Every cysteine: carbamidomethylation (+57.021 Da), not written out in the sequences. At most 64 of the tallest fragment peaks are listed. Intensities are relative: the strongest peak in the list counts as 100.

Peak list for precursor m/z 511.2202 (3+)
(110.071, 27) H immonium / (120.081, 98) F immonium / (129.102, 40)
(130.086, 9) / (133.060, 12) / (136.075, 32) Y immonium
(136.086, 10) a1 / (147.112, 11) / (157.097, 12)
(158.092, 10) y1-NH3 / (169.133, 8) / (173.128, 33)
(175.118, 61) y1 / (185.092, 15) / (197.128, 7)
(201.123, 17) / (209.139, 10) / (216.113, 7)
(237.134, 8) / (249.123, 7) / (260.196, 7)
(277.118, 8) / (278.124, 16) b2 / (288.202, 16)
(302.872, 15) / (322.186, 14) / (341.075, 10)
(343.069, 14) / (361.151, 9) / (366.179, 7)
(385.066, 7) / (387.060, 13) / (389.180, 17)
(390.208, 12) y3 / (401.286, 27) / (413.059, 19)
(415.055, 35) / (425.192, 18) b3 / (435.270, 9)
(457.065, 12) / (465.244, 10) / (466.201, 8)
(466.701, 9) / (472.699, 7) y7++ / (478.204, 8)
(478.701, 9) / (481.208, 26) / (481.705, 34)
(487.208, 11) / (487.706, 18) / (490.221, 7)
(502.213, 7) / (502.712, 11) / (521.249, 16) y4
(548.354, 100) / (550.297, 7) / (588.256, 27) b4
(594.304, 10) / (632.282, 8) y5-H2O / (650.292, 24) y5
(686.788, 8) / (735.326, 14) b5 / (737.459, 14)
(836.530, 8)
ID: [Delta:H(2)C(2)]-HNFYFM[Oxidation]EMNTR
Confidence in the match: 85%
Calculated mass: 1530.6384 Da
Bond coverage: 8 of 10
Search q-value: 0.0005
Protein: Methylcrotonoyl-CoA carboxylase subunit alpha, mitochondrial (Mccc1, Q99MR8)
Position in protein: 325-335
Organism: Mus musculus
Measured neutral mass: 1530.639 Da

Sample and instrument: Organism: Mus musculus. Recorded for this sample: treatment: anti-MCCA antibody pull-down. Digestion of the proteins employed trypsin. Which instrument and fragmentation? Q Exactive and HCD.